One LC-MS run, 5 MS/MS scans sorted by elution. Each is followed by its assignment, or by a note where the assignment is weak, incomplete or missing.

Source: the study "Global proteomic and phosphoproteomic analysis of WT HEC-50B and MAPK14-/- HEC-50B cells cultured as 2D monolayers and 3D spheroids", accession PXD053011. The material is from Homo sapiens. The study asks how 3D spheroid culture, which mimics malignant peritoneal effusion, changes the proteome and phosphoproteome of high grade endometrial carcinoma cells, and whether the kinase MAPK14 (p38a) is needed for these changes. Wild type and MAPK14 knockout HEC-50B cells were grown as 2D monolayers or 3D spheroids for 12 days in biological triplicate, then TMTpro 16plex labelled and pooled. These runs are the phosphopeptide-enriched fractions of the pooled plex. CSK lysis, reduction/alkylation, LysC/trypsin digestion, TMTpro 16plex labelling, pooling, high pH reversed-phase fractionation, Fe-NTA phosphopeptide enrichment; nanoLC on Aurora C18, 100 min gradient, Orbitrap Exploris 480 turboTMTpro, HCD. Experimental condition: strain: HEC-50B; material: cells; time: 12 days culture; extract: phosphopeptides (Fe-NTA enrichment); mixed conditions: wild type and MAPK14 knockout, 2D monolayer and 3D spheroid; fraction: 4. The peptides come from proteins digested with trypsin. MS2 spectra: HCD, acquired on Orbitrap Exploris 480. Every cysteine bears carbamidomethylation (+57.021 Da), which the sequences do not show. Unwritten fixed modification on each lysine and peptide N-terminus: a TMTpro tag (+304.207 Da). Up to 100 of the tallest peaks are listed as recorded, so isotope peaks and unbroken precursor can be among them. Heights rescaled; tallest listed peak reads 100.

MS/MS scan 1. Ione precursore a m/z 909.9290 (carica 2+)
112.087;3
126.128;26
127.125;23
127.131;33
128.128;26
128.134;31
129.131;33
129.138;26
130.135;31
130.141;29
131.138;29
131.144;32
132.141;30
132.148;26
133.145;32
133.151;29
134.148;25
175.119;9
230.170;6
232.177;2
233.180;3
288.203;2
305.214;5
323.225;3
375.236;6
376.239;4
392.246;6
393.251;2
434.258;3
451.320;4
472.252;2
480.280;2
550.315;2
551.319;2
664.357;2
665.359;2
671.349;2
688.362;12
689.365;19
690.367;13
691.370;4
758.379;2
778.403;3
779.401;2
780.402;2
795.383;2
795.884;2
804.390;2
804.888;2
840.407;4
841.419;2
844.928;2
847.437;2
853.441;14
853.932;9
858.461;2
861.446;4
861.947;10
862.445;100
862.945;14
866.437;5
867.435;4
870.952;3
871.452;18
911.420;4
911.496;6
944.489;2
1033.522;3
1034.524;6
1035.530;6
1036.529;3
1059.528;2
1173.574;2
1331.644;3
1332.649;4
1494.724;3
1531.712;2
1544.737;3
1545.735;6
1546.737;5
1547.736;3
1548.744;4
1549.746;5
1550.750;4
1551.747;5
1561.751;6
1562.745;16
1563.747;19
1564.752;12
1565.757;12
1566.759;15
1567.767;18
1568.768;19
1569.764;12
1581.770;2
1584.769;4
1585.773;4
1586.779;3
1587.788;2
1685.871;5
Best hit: SSANNSVS(ph)PSESLR
Confidence: 90%
Organism: Homo sapiens
Neutral mass: 1817.843 Da
Annotated peaks:
ion	m/z
imm. R-NH3	112.087
tag reporter	126.128
tag reporter	127.125
tag reporter	127.131
tag reporter	128.128
tag reporter	128.134
tag reporter	129.131
tag reporter	129.138
tag reporter	130.135
tag reporter	130.141
tag reporter	131.138
tag reporter	131.144
tag reporter	132.141
tag reporter	132.148
tag reporter	133.145
tag reporter	133.151
tag reporter	134.148
y1	175.119
y2	288.203
tag ion	305.214
y3	375.236
b1	392.246
b1 M+1	393.251
b3	550.315
b4	664.357
y6	688.362
b5	778.403
b5 M+1	779.401
b5 M+2	780.402
b8-H3PO4	1033.522

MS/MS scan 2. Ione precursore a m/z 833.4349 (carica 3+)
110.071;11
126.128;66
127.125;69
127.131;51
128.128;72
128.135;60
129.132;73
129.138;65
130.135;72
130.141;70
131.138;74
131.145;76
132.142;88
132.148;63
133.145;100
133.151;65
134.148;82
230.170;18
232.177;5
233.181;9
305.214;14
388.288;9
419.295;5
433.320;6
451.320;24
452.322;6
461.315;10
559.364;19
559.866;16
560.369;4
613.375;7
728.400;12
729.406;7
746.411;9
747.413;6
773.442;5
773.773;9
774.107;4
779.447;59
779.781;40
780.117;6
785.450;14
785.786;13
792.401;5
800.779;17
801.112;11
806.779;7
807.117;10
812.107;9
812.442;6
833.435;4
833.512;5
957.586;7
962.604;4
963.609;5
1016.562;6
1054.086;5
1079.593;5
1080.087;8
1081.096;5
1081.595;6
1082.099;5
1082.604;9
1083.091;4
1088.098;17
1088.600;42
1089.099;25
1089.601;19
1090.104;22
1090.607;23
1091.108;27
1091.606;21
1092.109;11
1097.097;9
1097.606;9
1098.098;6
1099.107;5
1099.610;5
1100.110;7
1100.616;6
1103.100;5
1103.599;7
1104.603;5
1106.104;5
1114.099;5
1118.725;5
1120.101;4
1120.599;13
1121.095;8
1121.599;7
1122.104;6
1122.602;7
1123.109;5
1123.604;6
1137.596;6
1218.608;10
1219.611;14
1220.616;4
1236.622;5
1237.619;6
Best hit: RM(ox)S(ph)DEFVDSFKK selected as M+1
Confidence: 75%
Neutral mass: 2497.283 Da (M+1 peak)
Annotated peaks:
ion	m/z
tag reporter	126.128
tag reporter	127.125
tag reporter	127.131
tag reporter	128.128
tag reporter	128.135
tag reporter	129.132
tag reporter	129.138
tag reporter	130.135
tag reporter	130.141
tag reporter	131.138
tag reporter	131.145
tag reporter	132.142
tag reporter	132.148
tag reporter	133.145
tag reporter	133.151
tag reporter	134.148
tag ion	305.214
a1	433.320
y1	451.320
y1 M+1	452.322
b1	461.315
y4 2+	559.364
y4 2+ M+1	559.866
y4 2+ M+2	560.369
b4-H3PO4	792.401

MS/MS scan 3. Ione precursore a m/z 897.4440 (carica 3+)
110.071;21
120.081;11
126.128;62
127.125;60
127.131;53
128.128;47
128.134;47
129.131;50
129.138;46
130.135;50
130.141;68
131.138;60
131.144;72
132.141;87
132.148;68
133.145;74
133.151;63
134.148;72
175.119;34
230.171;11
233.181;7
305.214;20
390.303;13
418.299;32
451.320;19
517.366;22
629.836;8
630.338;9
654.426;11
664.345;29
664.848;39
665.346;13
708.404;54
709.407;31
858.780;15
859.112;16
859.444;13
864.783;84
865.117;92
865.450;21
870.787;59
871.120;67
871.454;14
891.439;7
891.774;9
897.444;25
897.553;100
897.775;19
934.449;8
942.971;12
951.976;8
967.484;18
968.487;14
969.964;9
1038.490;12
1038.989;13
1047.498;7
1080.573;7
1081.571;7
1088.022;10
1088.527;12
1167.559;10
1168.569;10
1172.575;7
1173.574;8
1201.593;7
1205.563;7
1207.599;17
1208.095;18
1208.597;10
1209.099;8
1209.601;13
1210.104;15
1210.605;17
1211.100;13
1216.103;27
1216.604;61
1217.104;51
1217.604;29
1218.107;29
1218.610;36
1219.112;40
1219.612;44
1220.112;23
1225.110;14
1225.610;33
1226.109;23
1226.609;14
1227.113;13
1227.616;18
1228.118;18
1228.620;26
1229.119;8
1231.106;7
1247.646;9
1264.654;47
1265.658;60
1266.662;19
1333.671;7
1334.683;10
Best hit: LVHSGSGCRS(ph)PSLGSDLTFATR selected as M+1
Confidence: 95%
Organism: Homo sapiens
Neutral mass: 2689.310 Da (M+1 peak)
Annotated peaks:
ion	m/z
imm. H	110.071
imm. F	120.081
tag reporter	126.128
tag reporter	127.125
tag reporter	127.131
tag reporter	128.128
tag reporter	128.134
tag reporter	129.131
tag reporter	129.138
tag reporter	130.135
tag reporter	130.141
tag reporter	131.138
tag reporter	131.144
tag reporter	132.141
tag reporter	132.148
tag reporter	133.145
tag reporter	133.151
tag reporter	134.148
y1	175.119
tag ion	305.214
a1	390.303
b1	418.299
b2	517.366
b9 2+	629.836
b9 2+ M+1	630.338
b3	654.426
b10-H3PO4 2+	664.345
b10-H3PO4 2+ M+1	664.848
b10-H3PO4 2+ M+2	665.346
y6	708.404
y6 M+1	709.407
precursor-NH3 3+	891.439
precursor-NH3 3+ M+1	891.774
y9	967.484
y9 M+1	968.487
y10	1080.573
y10 M+1	1081.571
y12	1264.654
y12 M+1	1265.658
y12 M+2	1266.662
y13-H3PO4	1333.671
y13-H3PO4 M+1	1334.683

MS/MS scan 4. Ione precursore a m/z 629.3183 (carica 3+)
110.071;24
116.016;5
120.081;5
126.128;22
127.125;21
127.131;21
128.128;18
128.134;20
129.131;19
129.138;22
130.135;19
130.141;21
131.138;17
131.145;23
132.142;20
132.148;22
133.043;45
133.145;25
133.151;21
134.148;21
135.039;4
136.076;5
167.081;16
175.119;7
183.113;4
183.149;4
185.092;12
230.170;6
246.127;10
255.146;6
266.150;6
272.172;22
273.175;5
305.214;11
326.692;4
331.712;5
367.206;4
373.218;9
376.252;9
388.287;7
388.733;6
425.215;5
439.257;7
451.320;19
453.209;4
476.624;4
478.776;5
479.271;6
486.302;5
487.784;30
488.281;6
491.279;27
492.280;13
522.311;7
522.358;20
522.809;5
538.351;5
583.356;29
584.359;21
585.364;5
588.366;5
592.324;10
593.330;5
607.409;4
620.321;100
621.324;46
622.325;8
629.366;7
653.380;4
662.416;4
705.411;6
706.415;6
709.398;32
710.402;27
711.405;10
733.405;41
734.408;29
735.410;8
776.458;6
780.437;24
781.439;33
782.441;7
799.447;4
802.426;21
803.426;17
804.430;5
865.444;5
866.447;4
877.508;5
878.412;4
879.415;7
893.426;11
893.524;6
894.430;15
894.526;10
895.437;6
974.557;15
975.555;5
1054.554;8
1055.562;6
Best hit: ADEICIAGS(ph)PLTPR selected as M+2
Confidence: 99%
Organism: Homo sapiens
Neutral mass: 1884.933 Da (M+2 peak)
Annotated peaks:
ion	m/z
tag reporter	126.128
tag reporter	127.125
tag reporter	127.131
tag reporter	128.128
tag reporter	128.134
tag reporter	129.131
tag reporter	129.138
tag reporter	130.135
tag reporter	130.141
tag reporter	131.138
tag reporter	131.145
tag reporter	132.142
tag reporter	132.148
imm. C(cam)	133.043
tag reporter	133.145
tag reporter	133.151
tag reporter	134.148
y1	175.119
y2-NH3	255.146
y2	272.172
y2 M+1	273.175
tag ion	305.214
y6-H3PO4 2+	326.692
y3	373.218
b1	376.252
y4	486.302
b2	491.279
b2 M+1	492.280
y5	583.356
y5 M+1	584.359
y5 M+2	585.364
a3	592.324
a3 M+1	593.330
b3	620.321
b3 M+1	621.324
b3 M+2	622.325
a4	705.411
a4 M+1	706.415
y7-H3PO4	709.398
y7-H3PO4 M+1	710.402
y7-H3PO4 M+2	711.405
b4	733.405
b4 M+1	734.408
b4 M+2	735.410
y8-H3PO4	780.437
y8-H3PO4 M+1	781.439
y8-H3PO4 M+2	782.441
y8	878.412
y8 M+1	879.415
y9-H3PO4	893.524
y9-H3PO4 M+1	894.526

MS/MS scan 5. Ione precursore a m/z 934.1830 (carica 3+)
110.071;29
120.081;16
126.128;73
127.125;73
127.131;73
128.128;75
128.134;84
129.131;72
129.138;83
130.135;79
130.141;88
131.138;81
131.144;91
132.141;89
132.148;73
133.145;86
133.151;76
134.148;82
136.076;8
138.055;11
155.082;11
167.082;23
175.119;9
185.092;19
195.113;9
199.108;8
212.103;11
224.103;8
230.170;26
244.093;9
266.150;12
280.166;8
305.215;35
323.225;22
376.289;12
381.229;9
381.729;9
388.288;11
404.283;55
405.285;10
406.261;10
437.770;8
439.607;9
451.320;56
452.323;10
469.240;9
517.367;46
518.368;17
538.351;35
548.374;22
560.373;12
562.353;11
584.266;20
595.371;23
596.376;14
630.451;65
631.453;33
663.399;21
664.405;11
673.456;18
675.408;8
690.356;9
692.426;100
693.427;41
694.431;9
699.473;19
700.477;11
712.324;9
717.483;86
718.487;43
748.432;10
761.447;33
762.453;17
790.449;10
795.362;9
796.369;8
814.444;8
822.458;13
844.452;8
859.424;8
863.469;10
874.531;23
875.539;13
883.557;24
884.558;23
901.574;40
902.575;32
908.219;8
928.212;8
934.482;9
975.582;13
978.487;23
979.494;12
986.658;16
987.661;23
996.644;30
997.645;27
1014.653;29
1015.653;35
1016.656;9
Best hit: VLLSPSIPSVGQDQTLS(ph)PGSK selected as M+2
Confidence: 98%
Organism: Homo sapiens
Neutral mass: 2799.527 Da (M+2 peak)
Annotated peaks:
ion	m/z
tag reporter	126.128
tag reporter	127.125
tag reporter	127.131
tag reporter	128.128
tag reporter	128.134
tag reporter	129.131
tag reporter	129.138
tag reporter	130.135
tag reporter	130.141
tag reporter	131.138
tag reporter	131.144
tag reporter	132.141
tag reporter	132.148
tag reporter	133.145
tag reporter	133.151
tag reporter	134.148
int PG	155.082
int SP-H2O	167.082
int SP	185.092
int QD	244.093
tag ion	305.215
a1	376.289
y5-H3PO4 2+	381.229
y5-H3PO4 2+ M+1	381.729
b1	404.283
b1 M+1	405.285
y6-H3PO4 2+	437.770
y1	451.320
y1 M+1	452.323
int PSVGQ	469.240
b2	517.367
b2 M+1	518.368
y2	538.351
int PSVGQD	584.266
y3	595.371
y3 M+1	596.376
b3	630.451
b3 M+1	631.453
y4	692.426
y4 M+1	693.427
y4 M+2	694.431
b4-H2O	699.473
b4-H2O M+1	700.477
b4	717.483
b4 M+1	718.487
y5-H3PO4	761.447
y5-H3PO4 M+1	762.453
y5	859.424
y6-H3PO4	874.531
y6-H3PO4 M+1	875.539
b6-H2O	883.557
b6-H2O M+1	884.558
b6	901.574
b6 M+1	902.575
y7-H3PO4	975.582
a7	986.658
a7 M+1	987.661
b7-H2O	996.644
b7-H2O M+1	997.645
b7	1014.653
b7 M+1	1015.653
b7 M+2	1016.656